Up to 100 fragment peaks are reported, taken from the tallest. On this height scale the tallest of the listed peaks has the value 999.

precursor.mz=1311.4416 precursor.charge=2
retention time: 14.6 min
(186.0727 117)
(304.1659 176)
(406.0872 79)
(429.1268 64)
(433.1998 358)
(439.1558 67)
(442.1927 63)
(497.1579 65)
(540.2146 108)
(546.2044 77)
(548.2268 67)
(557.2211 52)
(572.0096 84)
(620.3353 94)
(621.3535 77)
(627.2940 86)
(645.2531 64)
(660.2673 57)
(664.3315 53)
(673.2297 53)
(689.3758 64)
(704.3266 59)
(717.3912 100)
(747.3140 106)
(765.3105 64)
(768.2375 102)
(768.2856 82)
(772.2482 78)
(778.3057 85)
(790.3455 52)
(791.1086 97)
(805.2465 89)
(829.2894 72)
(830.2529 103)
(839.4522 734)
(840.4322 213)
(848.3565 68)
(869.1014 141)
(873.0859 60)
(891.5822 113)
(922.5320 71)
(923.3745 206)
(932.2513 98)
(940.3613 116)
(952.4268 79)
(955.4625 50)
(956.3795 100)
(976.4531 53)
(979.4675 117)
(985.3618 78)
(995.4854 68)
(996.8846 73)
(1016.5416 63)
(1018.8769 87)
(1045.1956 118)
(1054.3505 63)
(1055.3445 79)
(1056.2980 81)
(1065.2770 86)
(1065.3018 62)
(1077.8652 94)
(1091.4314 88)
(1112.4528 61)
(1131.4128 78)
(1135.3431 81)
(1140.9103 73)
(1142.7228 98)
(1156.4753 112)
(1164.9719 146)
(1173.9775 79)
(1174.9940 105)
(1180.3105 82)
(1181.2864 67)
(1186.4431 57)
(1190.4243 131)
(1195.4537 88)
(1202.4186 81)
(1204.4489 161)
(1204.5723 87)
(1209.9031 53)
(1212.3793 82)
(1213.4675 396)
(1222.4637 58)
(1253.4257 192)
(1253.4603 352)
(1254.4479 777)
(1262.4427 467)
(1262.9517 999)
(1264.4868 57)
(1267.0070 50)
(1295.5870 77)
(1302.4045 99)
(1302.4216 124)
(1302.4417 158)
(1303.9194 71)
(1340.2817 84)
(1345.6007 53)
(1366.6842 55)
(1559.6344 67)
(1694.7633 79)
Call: EDKS(+79.97)DQS(+79.97)DDEKIQNS(+79.97)DDEER
P(correct): 50%
Fragment annotation: 1262.9517 prec-H3PO4++ iso1, 1262.4427 prec-H3PO4++, 433.1998 y3, 304.1659 y2, 1302.4417 prec-H2O++, 830.2529 y6, 932.2513 b7-H2O, 1065.2770 b8, 1180.3105 b9, 1055.3445 y8-NH3, 548.2268 y4, 645.2531 y5-H2O, 442.1927 b4-H3PO4, 1054.3505 y8-H2O, 557.2211 b5-H3PO4

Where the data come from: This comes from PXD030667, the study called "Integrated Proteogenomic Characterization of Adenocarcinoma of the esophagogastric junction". The sample is from Homo sapiens. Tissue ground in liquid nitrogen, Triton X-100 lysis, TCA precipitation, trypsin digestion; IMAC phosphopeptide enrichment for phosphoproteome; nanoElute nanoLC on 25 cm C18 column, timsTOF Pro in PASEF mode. The proteins had been digested by trypsin.